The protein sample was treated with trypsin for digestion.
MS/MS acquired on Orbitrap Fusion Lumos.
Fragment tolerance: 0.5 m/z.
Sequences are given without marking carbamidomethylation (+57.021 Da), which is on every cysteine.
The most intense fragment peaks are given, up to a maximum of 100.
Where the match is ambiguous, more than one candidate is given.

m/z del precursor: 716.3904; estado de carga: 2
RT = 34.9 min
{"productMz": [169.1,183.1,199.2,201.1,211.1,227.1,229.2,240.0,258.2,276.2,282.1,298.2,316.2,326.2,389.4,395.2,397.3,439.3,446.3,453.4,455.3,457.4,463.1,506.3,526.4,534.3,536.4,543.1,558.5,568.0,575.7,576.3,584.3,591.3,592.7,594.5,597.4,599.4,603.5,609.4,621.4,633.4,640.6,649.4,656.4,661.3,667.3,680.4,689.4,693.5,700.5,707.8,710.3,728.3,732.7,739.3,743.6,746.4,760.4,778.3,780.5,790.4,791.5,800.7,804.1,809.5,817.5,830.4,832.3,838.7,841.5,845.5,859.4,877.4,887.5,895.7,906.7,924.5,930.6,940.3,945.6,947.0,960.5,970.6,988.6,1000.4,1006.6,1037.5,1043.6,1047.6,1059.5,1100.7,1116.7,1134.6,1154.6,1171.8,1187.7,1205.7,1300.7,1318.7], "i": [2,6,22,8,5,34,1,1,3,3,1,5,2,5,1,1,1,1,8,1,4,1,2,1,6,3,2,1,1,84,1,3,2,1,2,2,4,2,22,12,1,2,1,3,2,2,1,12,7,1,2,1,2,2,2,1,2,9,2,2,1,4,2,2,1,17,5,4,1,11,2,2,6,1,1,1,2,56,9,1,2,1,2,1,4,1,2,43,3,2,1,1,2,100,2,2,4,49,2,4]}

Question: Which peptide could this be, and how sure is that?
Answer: LLAPLDEAYGIEK (prob. 0.99)

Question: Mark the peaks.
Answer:
y2 276.2
y4 446.3
y5 609.4
y6 680.4
y7 809.5
y8 924.5
y9 1037.5
y10 1134.6
y10(2+) 568.0
y11 1205.7
y11(2+) 603.5
y12 1318.7
b2 227.1
b3 298.2
b10 1043.6
y2-H2O 258.2
y10-H2O 1116.7
y11-H2O 1187.7
a2 199.2